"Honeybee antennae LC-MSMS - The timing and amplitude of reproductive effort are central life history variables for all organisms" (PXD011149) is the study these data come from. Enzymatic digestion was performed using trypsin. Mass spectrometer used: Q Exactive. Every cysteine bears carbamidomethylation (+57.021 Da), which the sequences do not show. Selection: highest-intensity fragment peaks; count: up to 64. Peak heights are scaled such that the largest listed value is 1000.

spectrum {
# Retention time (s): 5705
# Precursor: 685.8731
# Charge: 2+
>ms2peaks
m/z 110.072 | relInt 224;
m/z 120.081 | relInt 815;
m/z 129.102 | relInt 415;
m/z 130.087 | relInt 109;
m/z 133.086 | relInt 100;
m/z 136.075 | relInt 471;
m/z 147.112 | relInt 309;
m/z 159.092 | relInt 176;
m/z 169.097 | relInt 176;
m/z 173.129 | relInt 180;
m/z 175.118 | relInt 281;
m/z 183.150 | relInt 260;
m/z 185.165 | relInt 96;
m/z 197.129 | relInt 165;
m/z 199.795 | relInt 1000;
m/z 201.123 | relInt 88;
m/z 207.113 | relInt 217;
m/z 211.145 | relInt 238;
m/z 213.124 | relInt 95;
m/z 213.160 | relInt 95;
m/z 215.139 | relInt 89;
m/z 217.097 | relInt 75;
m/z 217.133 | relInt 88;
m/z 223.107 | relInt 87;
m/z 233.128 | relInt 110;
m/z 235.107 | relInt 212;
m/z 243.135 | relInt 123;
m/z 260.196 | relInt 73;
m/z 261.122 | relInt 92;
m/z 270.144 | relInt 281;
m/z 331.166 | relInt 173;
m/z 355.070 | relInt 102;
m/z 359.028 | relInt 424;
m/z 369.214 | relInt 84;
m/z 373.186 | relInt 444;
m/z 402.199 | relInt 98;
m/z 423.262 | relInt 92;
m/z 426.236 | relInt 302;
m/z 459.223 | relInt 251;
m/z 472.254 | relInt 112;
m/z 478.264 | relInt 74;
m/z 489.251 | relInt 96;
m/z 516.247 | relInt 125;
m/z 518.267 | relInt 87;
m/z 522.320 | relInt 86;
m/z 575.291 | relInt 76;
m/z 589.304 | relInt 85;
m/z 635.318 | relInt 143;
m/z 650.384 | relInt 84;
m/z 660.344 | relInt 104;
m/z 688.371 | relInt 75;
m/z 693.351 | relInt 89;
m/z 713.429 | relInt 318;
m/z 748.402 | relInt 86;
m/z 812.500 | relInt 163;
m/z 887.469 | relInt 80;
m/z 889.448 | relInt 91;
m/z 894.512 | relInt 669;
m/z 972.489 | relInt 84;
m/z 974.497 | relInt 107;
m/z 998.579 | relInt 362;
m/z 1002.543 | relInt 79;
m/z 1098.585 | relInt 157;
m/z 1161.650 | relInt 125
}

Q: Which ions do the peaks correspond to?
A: 147.11 y1, 260.20 y2, 423.26 y3, 522.32 y4, 650.38 y5, 894.51 y7, 235.11 b2, 129.10 y1-18, 130.09 y1-17, 217.10 b2-18, 459.22 b4-18, 207.11 a2, 373.19 internal-PFQ, 472.25 internal-PFQV, 635.32 internal-PFQVY, 748.40 internal-PFQVYL, 120.08 imm(F), 136.08 imm(Y)

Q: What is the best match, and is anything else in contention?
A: FSIEPFQVYLK, very strong, 99%

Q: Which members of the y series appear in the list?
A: y1, y2, y3, y4, y5 and y7.

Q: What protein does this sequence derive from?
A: Uncharacterized protein LOC410167 (LOC410167, A0A7M7R638), residues 265 to 275.